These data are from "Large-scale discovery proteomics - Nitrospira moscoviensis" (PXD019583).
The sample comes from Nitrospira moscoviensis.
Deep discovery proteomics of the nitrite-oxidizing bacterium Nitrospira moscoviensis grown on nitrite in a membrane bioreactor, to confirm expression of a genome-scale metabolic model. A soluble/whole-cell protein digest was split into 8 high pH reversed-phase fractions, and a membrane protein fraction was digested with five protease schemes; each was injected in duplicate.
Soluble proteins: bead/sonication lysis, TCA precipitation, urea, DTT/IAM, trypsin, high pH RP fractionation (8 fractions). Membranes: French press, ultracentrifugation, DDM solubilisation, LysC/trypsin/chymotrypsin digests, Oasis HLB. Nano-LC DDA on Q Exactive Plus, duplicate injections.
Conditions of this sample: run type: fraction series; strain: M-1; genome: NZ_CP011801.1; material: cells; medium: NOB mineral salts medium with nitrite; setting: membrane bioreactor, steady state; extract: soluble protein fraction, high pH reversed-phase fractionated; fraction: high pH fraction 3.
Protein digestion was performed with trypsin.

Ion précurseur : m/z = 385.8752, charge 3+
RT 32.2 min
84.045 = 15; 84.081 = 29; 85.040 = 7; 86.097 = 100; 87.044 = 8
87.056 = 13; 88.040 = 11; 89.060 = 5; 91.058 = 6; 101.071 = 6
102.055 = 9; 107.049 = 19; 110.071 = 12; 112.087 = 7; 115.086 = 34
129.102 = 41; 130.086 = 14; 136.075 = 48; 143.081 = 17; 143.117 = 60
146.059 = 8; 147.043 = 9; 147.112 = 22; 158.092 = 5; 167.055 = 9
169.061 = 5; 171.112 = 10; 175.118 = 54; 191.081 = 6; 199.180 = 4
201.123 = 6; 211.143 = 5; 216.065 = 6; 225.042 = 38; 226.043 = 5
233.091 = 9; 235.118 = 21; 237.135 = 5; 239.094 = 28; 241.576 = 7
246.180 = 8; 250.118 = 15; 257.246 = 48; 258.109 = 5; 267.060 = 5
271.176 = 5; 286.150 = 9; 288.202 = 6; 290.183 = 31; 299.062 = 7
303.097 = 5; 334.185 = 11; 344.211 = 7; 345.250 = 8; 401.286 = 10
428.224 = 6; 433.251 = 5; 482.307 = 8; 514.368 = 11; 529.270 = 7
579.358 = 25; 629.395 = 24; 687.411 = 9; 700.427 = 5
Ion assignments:
84.05,imm(E-H2O)
84.08,imm(K-NH3)
86.10,imm(L/I)
87.06,a1
102.06,imm(E)
110.07,imm(H)
129.10,y1-H2O
130.09,y1-NH3
136.08,imm(Y)
147.11,y1
246.18,y2
250.12,a2
290.18,y5²⁺
334.19,int. PHV
345.25,y3
433.25,int. PHVV
482.31,y4
579.36,y5
First choice: NYEGLPHVVK - 99%
Mods: none
Molecular formula: C53H82N14O15
Calculated monoisotopic mass: 1154.6084 Da
Precursor error: -4.0 ppm
Intensity explained: 41%
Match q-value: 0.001
Protein: SGNH hydrolase-type esterase domain-containing protein (NITMOv2_0347, A0A0K2G773)
Position in protein: 381-390